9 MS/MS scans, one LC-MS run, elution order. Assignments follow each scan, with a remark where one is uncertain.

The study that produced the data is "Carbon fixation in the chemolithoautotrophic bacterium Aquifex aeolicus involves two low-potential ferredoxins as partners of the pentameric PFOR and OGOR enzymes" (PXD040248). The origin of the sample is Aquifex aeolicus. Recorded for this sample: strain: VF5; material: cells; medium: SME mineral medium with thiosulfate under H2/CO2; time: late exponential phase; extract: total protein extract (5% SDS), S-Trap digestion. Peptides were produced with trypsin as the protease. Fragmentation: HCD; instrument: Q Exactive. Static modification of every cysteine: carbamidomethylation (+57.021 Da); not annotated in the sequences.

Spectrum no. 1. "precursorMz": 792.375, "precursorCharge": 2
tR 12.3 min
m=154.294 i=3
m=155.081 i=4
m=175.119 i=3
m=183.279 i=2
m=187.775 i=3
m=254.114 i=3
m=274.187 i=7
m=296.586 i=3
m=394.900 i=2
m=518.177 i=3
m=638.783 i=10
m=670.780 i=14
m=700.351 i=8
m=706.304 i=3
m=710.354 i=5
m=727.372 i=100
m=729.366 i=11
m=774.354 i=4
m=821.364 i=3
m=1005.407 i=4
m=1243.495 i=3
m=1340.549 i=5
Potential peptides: unidentified

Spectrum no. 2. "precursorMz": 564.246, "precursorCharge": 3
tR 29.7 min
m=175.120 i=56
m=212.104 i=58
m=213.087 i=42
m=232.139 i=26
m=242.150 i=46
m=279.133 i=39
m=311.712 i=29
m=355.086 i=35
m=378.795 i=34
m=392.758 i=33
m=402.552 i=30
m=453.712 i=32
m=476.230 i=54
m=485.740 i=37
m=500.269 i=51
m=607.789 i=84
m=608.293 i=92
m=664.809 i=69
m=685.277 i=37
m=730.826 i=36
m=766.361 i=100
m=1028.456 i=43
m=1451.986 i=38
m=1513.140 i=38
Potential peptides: no reliable match

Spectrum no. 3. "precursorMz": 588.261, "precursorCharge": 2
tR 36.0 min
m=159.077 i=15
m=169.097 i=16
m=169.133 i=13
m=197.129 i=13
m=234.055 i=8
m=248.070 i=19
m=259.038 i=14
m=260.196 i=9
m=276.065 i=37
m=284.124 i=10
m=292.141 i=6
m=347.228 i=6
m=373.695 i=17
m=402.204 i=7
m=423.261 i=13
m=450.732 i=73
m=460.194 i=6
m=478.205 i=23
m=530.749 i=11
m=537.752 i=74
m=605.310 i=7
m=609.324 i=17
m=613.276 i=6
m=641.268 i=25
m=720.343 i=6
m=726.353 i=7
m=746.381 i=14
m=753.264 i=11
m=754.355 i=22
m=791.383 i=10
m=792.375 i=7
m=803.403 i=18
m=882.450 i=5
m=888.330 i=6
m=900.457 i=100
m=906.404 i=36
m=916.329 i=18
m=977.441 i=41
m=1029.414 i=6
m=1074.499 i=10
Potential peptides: unassigned
Several fragments fit a peptide of similar m/z: VPADADEETVK/2 at m/z 587.29, with b2 197.129, y3 347.228, y5 605.310, y6 720.343, y7 791.383, y8 906.404, y9 977.441, y10 1074.499

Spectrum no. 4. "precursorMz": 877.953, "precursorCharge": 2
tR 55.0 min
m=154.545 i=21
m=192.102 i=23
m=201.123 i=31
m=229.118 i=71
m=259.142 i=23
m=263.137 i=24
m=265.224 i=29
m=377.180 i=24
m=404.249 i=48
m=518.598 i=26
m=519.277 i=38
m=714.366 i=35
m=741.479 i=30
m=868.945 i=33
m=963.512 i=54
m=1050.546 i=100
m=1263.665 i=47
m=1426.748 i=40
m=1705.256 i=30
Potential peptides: unknown

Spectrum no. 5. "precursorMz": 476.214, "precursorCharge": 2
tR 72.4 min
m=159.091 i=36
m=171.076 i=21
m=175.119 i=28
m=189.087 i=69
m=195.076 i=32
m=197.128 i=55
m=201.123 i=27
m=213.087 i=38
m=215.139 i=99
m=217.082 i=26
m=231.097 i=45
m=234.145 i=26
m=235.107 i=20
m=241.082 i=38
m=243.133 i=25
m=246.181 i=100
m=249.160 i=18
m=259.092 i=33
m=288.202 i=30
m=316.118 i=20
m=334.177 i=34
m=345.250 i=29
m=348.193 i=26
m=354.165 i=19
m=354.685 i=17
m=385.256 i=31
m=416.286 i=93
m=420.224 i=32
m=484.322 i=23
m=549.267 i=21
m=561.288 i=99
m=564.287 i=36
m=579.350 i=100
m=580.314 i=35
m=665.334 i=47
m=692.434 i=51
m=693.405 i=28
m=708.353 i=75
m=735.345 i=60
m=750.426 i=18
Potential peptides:
- SEWEWSK (prob. 75%)
Ion assignments:
m=159.091 i=36 "imm. W"
m=171.076 i=21 "unknown"
m=175.119 i=28 "unknown"
m=189.087 i=69 "a2"
m=195.076 i=32 "unknown"
m=197.128 i=55 "unknown"
m=201.123 i=27 "unknown"
m=213.087 i=38 "unknown"
m=215.139 i=99 "unknown"
m=217.082 i=26 "b2"
m=231.097 i=45 "unknown"
m=234.145 i=26 "y2"
m=235.107 i=20 "unknown"
m=241.082 i=38 "unknown"
m=243.133 i=25 "unknown"
m=246.181 i=100 "unknown"
m=249.160 i=18 "unknown"
m=259.092 i=33 "unknown"
m=288.202 i=30 "unknown"
m=316.118 i=20 "unknown"
m=334.177 i=34 "unknown"
m=345.250 i=29 "unknown"
m=348.193 i=26 "unknown"
m=354.165 i=19 "unknown"
m=354.685 i=17 "unknown"
m=385.256 i=31 "unknown"
m=416.286 i=93 "unknown"
m=420.224 i=32 "y3"
m=484.322 i=23 "unknown"
m=549.267 i=21 "y4"
m=561.288 i=99 "unknown"
m=564.287 i=36 "unknown"
m=579.350 i=100 "unknown"
m=580.314 i=35 "unknown"
m=665.334 i=47 "unknown"
m=692.434 i=51 "unknown"
m=693.405 i=28 "unknown"
m=708.353 i=75 "unknown"
m=735.345 i=60 "y5"
m=750.426 i=18 "unknown"
Apparently also in the isolation window: EELYAVVK/2 at m/z 475.76, with y2 246.181, b2 259.092, y3 345.250, y4 416.286, y5 579.350, y6 692.434

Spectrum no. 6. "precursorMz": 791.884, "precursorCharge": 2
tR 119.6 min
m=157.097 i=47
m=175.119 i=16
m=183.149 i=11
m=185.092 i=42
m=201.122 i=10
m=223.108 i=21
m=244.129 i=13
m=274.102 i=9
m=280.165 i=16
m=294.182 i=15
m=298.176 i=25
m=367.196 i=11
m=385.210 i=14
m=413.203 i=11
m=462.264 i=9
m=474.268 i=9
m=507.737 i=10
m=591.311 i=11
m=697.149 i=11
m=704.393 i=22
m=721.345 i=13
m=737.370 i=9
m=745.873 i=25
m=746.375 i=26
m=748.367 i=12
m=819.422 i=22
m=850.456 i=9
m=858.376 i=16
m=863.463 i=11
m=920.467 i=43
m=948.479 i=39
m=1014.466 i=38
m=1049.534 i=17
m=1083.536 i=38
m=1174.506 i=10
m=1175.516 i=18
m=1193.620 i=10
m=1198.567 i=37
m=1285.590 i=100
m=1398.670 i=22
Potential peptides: no peptide assigned

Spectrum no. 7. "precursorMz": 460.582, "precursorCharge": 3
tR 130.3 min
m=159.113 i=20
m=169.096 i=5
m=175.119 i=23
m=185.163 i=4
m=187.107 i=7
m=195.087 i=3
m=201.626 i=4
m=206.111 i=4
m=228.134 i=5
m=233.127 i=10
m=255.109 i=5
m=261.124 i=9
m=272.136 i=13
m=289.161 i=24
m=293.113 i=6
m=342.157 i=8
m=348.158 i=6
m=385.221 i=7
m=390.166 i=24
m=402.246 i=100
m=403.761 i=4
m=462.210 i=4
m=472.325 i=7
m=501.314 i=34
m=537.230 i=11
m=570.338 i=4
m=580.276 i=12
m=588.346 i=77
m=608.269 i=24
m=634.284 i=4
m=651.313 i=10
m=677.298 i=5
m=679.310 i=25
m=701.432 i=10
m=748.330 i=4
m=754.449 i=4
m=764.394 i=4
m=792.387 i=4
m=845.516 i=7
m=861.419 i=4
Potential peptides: unassigned

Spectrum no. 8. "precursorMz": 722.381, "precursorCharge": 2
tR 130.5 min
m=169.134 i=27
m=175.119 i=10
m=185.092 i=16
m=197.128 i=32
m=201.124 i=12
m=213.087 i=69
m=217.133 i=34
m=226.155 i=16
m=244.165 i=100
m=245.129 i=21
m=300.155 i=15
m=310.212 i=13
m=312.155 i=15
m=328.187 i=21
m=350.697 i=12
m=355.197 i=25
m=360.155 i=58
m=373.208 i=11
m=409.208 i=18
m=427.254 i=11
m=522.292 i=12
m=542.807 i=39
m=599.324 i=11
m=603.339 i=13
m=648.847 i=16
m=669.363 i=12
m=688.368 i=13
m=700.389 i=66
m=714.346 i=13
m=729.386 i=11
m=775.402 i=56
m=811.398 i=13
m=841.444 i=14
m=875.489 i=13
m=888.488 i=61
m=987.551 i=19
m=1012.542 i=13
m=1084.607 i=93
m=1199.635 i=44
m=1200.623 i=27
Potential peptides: no peptide assigned

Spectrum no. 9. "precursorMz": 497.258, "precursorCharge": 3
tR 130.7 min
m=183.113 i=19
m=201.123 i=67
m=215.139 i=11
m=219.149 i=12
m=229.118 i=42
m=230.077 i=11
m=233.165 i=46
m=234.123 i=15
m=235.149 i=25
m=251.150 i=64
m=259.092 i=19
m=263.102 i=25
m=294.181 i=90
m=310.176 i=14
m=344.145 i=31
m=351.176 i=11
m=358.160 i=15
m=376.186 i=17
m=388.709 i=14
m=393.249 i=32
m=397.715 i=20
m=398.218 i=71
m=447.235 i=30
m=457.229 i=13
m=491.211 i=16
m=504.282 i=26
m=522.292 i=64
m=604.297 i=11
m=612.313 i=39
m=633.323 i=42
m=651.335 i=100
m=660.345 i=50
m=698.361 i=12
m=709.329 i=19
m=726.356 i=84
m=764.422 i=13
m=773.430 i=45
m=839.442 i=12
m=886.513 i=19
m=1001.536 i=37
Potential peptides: unidentified
Several fragments fit a peptide of similar m/z: IFDLDLINVHYK/3 at m/z 497.27, with y2 310.176, b3 376.186, y3 447.235, b5 604.297, y5 660.345, y6 773.430, y7 886.513, y8 1001.536